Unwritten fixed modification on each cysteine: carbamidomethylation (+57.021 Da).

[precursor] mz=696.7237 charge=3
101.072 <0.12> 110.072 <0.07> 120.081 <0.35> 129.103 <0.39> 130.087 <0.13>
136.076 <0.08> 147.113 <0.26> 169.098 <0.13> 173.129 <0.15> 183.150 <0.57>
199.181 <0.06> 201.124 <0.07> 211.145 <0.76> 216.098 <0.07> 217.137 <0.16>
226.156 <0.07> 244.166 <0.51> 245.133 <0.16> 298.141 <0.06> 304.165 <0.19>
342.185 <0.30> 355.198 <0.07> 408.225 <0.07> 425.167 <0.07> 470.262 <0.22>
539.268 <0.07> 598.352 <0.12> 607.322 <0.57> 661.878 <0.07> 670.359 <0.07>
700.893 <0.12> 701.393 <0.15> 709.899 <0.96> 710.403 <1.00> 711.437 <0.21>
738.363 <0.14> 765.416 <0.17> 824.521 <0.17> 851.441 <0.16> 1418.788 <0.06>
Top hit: PLMLSQPPDN[Deamidated]GIILKPEPK
P(correct): 99%
Elemental formula: C95H158N22O28S
Calculated monoisotopic mass: 2087.1337 Da
Error: +7.5 ppm
Backbone bonds with an ion: 9 of 18
Protein match: Ras-related protein Rab-33B (RAB33B, Q9H082)
Residues: 204-222
Neutral mass: 2087.149 Da
Order not fixed by the main ion series: P1-L2, L4-Q6, P7-I12, P16-E17
Fragment ions: {"Imm-Q": 101.072, "y(1)-H2O": 129.103, "y(1)-NH3": 130.087, "y(1)": 147.113, "int. LS-CO": 173.129, "a(2)": 183.150, "int. LS": 201.124, "b(2)": 211.145, "int. SQ": 216.098, "int. LM-CO": 217.137, "y(2)-H2O": 226.156, "y(2)": 244.166, "int. LM": 245.133, "b(3)": 342.185, "y(3)-H2O": 355.198, "int. PPDN[Deamidated]": 425.167, "y(4)": 470.262, "y(5)": 598.352, "b(6)": 670.359, "y(13)-H2O++": 700.893, "y(13)-H2O++ isotope": 701.393, "y(13)++": 709.899, "y(13)++ isotope": 710.403, "y(6)": 711.437, "y(14)-NH3++": 765.416, "y(7)": 824.521, "y(13)": 1418.788}

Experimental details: This one is from Homo sapiens. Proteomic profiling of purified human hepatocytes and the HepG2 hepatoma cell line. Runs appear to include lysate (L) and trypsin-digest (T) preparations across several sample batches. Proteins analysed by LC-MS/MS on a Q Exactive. Sample conditions: method: Q Exactive, LC-MS/MS. Digestion protease: trypsin. Peptides were fragmented with HCD.